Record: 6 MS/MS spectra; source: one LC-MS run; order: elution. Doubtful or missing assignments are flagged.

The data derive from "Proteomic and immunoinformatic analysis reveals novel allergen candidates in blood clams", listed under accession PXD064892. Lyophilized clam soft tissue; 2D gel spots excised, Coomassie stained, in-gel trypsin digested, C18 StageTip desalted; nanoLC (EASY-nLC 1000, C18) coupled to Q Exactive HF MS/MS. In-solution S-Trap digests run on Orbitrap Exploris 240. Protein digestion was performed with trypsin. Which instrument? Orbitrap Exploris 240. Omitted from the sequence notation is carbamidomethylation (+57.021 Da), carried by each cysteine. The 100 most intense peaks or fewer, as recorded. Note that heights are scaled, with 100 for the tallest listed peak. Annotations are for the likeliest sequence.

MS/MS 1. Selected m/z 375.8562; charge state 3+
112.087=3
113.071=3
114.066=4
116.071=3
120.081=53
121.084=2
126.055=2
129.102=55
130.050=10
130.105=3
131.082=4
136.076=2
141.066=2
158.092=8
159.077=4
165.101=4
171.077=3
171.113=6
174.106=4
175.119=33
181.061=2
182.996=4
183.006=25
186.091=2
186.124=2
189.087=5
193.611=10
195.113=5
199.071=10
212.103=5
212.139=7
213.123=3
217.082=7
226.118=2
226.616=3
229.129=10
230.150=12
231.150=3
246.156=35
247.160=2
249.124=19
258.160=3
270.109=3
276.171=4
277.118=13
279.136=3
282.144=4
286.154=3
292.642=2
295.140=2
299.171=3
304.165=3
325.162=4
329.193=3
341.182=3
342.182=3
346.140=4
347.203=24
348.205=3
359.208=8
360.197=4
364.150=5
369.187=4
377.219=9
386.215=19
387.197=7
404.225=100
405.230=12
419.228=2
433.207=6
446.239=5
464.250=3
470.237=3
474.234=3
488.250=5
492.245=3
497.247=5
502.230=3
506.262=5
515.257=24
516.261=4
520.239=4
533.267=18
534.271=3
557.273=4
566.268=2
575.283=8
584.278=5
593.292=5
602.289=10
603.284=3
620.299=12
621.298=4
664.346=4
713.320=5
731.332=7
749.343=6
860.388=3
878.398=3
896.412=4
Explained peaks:
404.225  y4
120.081  F immonium
246.156  y2
175.119  y1
515.257  y5-H2O
347.203  y3
386.215  y4-H2O
249.124  internal FE-CO
533.267  y5
277.118  internal FE
230.150  b2
405.230  y4+i
620.299  y6
193.611  y4-H2O²⁺
229.129  y2-NH3
199.071  internal ES-H2O
602.289  y6-H2O
158.092  y1-NH3
575.283  b5-H2O
359.208  b3-H2O
217.082  internal ES
212.139  b2-H2O
731.332  y7-H2O
387.197  y4-NH3
749.343  y7
593.292  b5
189.087  internal ES-CO
364.150  internal FES
506.262  b4
488.250  b4-H2O
346.140  internal FES-H2O
621.298  y6+i
159.077  internal GT
174.106  y3²⁺
516.261  y5-H2O+i
131.082  internal GT-CO
165.101  y3-H2O²⁺
896.412  y8
112.087  R-NH3 immonium
878.398  y8-H2O
329.193  y3-H2O
348.205  y3+i
534.271  y5+i
213.123  b2-NH3
121.084  F immonium+i
247.160  y2+i
419.228  internal K(+14.02)FE
141.066  internal GT-H2O
Candidate: SK(+14.02)FESEGTAR [80%]
Observed mass: 1124.547 Da

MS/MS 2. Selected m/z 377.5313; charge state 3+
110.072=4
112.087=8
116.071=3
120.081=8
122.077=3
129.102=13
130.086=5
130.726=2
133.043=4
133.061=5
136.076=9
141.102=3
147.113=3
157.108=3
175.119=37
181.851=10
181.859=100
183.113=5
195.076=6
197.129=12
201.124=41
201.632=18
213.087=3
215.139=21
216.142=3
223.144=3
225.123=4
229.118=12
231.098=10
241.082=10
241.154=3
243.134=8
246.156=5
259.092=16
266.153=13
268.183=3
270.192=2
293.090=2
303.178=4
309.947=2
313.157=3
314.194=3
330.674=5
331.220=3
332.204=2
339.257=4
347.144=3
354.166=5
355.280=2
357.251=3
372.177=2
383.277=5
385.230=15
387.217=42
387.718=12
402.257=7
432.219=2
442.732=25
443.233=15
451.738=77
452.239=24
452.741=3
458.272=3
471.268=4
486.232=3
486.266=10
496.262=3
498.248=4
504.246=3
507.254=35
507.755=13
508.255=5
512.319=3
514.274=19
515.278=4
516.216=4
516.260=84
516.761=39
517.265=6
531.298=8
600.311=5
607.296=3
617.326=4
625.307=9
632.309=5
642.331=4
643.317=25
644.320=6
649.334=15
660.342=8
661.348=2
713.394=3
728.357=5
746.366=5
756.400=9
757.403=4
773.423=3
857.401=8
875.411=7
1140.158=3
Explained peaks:
516.260  y8²⁺
451.738  y7²⁺
387.217  y6²⁺
201.124  a2
516.761  y8²⁺+i
175.119  y1
507.254  y8-H2O²⁺
442.732  y7-H2O²⁺
643.317  y5-NH3
452.239  y7²⁺+i
215.139  internal EL-CO
514.274  y4-NH3
201.632  y3²⁺
259.092  internal EE
443.233  y7-H2O²⁺+i
385.230  y3-NH3
266.153  y4²⁺
507.755  y8-H2O²⁺+i
387.718  y6²⁺+i
229.118  b2
231.098  internal EE-CO
241.082  internal EE-H2O
756.400  y6-NH3
243.134  internal EL
531.298  y4
660.342  y5
112.087  R-NH3 immonium
402.257  y3
644.320  y5-NH3+i
517.265  y8²⁺+2i
354.166  internal EEL-H2O
330.674  y5²⁺
508.255  y8-H2O²⁺+2i
757.403  y6-NH3+i
642.331  y5-H2O
225.123  internal EL-H2O
515.278  y4-NH3+i
216.142  internal EL-CO+i
452.741  y7²⁺+2i
157.108  y1-H2O
331.220  y2
486.232  internal EEAR
773.423  y6
314.194  y2-NH3
372.177  internal EEL
661.348  y5+i
Candidate: (+28.03)-AEELEEARR [90%]
Observed mass: 1129.572 Da
Stretches of unproven order: none

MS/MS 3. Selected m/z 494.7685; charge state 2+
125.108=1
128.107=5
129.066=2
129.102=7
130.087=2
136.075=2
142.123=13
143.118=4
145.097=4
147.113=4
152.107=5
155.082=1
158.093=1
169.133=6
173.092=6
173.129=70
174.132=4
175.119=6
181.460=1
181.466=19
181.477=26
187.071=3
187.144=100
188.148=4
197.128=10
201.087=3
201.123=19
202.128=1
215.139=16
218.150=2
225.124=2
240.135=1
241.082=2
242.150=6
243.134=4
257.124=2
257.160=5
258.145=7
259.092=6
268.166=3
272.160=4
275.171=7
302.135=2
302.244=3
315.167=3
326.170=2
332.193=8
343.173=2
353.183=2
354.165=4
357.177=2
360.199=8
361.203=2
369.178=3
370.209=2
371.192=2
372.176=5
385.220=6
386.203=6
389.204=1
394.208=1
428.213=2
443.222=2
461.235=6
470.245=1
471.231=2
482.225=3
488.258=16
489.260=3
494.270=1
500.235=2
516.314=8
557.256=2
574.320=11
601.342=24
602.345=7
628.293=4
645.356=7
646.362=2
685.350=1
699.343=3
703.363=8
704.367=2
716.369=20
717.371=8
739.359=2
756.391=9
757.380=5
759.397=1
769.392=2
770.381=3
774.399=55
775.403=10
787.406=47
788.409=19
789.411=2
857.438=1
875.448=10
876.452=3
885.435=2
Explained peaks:
187.144  a2
774.399  y7
201.123  y2-NH3
215.139  b2
574.320  y5
775.403  y7+i
197.128  b2-H2O
875.448  y8
756.391  y7-H2O
332.193  y3
703.363  y6
129.102  y1-H2O
461.235  y4
757.380  y7-NH3
372.176  internal EIE
188.148  a2+i
354.165  internal EIE-H2O
147.113  y1
268.166  b3-H2O
876.452  y8+i
315.167  y3-NH3
218.150  y2
130.087  y1-NH3
357.177  internal IEN
443.222  y4-H2O
704.367  y6+i
428.213  internal IENA
302.135  internal TAE
202.128  y2-NH3+i
685.350  y6-H2O
857.438  y8-H2O
Candidate: LTAEIENAK [90%]; else TIEELQQK [5%]
The fragments do not clearly separate these candidates.
Observed mass: 987.522 Da
Stretches of unproven order: none

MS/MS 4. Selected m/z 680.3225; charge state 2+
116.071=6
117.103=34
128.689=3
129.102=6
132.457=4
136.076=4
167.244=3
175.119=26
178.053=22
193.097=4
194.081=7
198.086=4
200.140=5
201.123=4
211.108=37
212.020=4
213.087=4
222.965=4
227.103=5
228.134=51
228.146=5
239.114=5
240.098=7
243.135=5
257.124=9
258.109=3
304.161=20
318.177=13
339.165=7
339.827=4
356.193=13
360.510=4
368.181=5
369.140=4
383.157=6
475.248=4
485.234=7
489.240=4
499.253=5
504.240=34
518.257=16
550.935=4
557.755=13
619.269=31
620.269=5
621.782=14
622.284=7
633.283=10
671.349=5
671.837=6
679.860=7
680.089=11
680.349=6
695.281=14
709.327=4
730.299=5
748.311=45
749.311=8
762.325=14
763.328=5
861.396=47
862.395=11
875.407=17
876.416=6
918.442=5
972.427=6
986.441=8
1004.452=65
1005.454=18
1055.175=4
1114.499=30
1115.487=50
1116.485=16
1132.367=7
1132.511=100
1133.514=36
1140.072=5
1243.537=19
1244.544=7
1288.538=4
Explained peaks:
1132.511  y9
1004.452  y8
228.134  b2
1115.487  y9-NH3
861.396  y7
748.311  y6
211.108  b2-NH3
1133.514  y9+i
504.240  y4
619.269  y5
1114.499  y9-H2O
175.119  y1
304.161  y2
1243.537  y10-NH3
1005.454  y8+i
1116.485  y9-NH3+i
621.782  y10-H2O²⁺
356.193  b3
557.755  y9-H2O²⁺
862.395  y7+i
257.124  internal QQ
986.441  y8-H2O
749.311  y6+i
622.284  y10-H2O²⁺+i
339.165  b3-NH3
1244.544  y10-NH3+i
620.269  y5+i
730.299  y6-H2O
200.140  a2
243.135  internal LE
499.253  b4
Candidate: VQQE(+14.02)LEDAEER [90%]
Observed mass: 1358.630 Da
Stretches of unproven order: V1-Q2, A8-E9

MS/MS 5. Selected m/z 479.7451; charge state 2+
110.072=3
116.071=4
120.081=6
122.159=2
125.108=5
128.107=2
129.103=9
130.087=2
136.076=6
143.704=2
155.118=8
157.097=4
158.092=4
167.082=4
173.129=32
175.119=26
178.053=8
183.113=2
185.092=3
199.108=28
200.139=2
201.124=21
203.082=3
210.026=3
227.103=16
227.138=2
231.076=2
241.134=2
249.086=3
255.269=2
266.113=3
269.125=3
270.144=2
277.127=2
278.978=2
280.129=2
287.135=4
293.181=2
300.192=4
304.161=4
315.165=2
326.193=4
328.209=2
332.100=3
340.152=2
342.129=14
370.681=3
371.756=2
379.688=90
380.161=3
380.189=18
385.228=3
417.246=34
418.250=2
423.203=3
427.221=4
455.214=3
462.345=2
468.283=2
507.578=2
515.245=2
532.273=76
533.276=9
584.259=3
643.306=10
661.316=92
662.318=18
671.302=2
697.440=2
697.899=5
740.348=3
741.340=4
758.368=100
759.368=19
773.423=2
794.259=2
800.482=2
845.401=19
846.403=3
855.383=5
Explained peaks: nothing assigned
Candidate: no confident match
Observed mass: 957.476 Da

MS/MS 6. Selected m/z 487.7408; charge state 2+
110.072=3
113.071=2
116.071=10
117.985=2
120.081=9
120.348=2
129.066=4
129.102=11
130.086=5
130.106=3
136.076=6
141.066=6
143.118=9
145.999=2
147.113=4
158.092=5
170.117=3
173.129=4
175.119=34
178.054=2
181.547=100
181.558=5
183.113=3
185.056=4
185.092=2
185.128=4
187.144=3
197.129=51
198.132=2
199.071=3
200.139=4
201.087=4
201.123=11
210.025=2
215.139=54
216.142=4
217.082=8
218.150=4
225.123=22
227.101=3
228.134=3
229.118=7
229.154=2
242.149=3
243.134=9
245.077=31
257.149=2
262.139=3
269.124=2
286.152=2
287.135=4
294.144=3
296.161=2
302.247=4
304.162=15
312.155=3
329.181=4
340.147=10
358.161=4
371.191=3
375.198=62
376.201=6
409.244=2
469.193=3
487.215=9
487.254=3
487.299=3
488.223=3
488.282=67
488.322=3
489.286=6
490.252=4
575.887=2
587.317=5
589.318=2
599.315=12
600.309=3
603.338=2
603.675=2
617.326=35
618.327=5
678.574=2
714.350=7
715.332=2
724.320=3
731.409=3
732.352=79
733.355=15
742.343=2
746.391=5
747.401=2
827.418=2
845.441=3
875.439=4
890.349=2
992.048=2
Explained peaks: nothing assigned
Candidate: no reliable match
Observed mass: 973.467 Da